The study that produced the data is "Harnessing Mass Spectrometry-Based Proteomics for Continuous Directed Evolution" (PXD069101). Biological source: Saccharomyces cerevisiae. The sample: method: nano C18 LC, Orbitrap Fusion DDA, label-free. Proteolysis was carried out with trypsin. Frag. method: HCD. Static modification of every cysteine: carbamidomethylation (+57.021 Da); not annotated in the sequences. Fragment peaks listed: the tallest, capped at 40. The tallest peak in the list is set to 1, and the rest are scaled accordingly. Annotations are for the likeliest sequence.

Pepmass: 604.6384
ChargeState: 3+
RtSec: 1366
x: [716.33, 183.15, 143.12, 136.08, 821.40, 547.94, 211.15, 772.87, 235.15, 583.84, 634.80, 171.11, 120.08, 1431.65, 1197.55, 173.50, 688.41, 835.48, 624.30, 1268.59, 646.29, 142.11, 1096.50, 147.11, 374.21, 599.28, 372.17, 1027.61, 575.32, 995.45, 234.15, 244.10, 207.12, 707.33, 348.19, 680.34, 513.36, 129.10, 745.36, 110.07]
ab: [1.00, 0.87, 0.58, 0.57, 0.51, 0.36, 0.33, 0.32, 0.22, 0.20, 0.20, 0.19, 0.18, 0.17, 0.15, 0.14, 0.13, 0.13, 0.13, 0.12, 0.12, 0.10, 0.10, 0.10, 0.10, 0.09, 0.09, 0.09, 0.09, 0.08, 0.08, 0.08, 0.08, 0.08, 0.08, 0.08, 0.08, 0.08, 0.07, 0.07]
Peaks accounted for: 147.11 is y1 +K, 234.15 is y2 +S, 348.19 is y3 +N, 646.29 is y5 +FE[+21.9819], 745.36 is y6 +V, 995.45 is y8 +SY, 1096.50 is y9 +T, 1197.55 is y10 +T, 599.28 is y10++, 1268.59 is y11 +A, 634.80 is y11++, 1431.65 is y12 +Y, 716.33 is y12++, 772.87 is y13++ +I, 821.40 is y14++ +P, 547.94 is y14+++, 171.11 is b2 +AV, 129.10 is y1-H2O, 707.33 is y12-H2O++, 143.12 is a2, 183.15 is internal PI-CO, 211.15 is internal PI, 374.21 is internal PIY, 120.08 is imm(F), 136.08 is imm(Y)
Proposed sequence: AVPIYATTSYVFENSK + a sodium ion in place of a proton (+21.982 Da) (site open), 90%
Source protein: Homocysteine/cysteine synthase (MET17, P06106)
Position in protein: 26-41
Species: Saccharomyces cerevisiae